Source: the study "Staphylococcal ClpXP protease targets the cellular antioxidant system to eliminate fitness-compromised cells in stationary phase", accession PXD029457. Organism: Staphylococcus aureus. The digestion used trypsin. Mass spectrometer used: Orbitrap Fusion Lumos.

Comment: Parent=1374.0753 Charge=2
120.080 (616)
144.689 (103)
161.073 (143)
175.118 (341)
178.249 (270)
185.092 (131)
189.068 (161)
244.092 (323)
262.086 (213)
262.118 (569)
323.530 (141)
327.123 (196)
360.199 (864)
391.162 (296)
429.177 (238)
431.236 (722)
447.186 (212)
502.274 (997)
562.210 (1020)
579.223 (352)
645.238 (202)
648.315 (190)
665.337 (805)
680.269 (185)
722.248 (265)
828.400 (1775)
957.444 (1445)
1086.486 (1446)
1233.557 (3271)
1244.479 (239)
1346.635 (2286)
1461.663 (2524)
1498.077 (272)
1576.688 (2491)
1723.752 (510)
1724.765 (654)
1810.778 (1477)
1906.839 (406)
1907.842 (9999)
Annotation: y(1) +R 175.118 | y(3) +GQ 360.199 | y(4) +A 431.236 | y(5) +A 502.274 | y(6) +Y 665.337 | y(7) +Y 828.400 | y(8) +E 957.444 | y(9) +E 1086.486 | y(10) +F 1233.557 | y(11) +I 1346.635 | y(12) +D 1461.663 | y(13) +D 1576.688 | y(14) +F 1723.752 | y(15) +S 1810.778 | y(16) +P 1907.842 | b(2) +GM 189.068 | b(5) +FNE 579.223 | b(6) +T 680.269 | y(6)-NH3 648.315 | a(2) 161.073 | PS internal 185.092 | NE internal 244.092 | TC(+57.02) internal 262.086 | FN internal 262.118 | FNE internal 391.162 | PSFD internal 447.186 | PSFDD internal 562.210 | imm. F 120.080 | y(14) isotope 1724.765
Top candidate: GMFNETC(+57.02)PSFDDIFEEYYAAGQR
Match confidence: 99%
PTMs: carbamidomethylation on C7 | Molecular formula: C121H167N29O41S2 | Calculated mass: 2746.1316 Da | Precursor error: +1.6 ppm | Share of listed intensity explained: 94% | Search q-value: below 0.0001 | Protein's organism: Staphylococcus aureus | Observed mass: 2746.136 Da